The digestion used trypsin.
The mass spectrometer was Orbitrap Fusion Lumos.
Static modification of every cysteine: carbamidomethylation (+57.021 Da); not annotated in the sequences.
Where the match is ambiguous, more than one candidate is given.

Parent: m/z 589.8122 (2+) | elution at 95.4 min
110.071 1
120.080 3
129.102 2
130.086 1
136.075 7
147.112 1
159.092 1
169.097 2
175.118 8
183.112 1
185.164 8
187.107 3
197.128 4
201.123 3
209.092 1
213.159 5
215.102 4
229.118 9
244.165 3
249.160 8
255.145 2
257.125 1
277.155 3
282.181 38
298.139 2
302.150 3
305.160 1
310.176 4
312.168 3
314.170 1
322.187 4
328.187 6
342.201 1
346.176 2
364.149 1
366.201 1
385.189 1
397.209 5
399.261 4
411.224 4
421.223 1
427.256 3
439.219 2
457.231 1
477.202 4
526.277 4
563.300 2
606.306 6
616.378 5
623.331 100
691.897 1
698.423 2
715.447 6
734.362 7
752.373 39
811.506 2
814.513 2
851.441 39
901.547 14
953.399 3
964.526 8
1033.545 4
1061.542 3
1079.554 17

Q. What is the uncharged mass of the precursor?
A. With 1.00728 as the proton mass, (m/z − 1.00728) × 2 = 1177.610 Da.

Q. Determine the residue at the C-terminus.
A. Arginine [R].

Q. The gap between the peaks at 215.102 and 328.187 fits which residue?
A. The interval measures 113.085 and matches leucine or isoleucine (L/I), residue mass 113.084.

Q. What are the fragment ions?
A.
- y1, 175.118
- y2, 322.187
- y4, 526.277
- y5, 623.331
- y5^2, 312.168
- y6, 752.373
- y7, 851.441
- y8, 964.526
- y9, 1079.554
- b2, 215.102
- b3, 328.187
- b4, 427.256
- y2-NH3, 305.160
- y5-NH3, 606.306
- y6-H2O, 734.362
- y9-H2O, 1061.542
- b3-H2O, 310.176
- a2, 187.107
- a4, 399.261
- internal-IV-CO, 185.164
- internal-S(fo)I-CO, 201.123
- internal-IV, 213.159
- internal-S(fo)I, 229.118
- internal-PGF, 302.150
- internal-IVE, 342.201
- internal-S(fo)IVE, 457.231
- imm. F, 120.080

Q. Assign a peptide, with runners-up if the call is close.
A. VS(fo)IVEPGFFR (probable)

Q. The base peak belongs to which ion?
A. The peak at m/z 623.331 belongs to y5, i.e. the last 5 residues (PGFFR), charge 1+.